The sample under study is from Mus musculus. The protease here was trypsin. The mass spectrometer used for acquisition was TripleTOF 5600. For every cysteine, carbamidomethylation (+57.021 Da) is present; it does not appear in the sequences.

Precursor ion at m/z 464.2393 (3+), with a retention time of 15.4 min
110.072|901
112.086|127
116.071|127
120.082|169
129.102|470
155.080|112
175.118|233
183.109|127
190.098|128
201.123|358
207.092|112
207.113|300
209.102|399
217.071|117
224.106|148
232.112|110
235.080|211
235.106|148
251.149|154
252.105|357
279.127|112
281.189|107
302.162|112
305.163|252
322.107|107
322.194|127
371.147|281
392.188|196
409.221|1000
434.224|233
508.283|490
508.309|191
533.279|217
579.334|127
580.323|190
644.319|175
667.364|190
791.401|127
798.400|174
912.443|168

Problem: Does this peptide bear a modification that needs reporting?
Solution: No modification to report.

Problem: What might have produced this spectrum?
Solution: EVLHNHQVCVR (prob. 99%)

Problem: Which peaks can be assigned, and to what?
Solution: 110.072 imm. H | 112.086 imm. R-NH3 | 175.118 y1 | 201.123 a2 | 533.279 y4 | 644.319 y5-NH3 | 798.400 y6 | 912.443 y7

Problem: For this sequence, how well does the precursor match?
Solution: Referenced to the computed m/z of 464.2385, the error is +1.8 ppm.